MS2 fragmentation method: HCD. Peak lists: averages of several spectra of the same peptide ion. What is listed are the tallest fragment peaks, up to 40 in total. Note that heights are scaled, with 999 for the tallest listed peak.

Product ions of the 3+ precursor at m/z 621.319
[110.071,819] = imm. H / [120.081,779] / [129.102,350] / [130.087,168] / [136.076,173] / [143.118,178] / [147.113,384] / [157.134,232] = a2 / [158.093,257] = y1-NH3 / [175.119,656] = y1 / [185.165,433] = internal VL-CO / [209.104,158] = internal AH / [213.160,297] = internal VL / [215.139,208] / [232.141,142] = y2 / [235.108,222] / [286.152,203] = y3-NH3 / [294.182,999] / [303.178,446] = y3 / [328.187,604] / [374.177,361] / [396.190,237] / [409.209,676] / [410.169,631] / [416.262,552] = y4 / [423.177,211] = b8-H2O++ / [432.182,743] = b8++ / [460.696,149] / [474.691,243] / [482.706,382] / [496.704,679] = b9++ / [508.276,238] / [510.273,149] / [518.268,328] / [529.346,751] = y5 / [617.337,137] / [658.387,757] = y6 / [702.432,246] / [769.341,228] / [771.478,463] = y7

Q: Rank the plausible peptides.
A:
1) LAHTTSVDEVLELLAGR plus a potassium ion in place of a proton (+37.956 Da), site not determined [0.99]

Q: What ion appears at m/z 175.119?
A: Identity of m/z 175.119: y1 - the last residue (R), charge 1+.

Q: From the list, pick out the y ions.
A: y1, y2, y3, y4, y5, y6 and y7.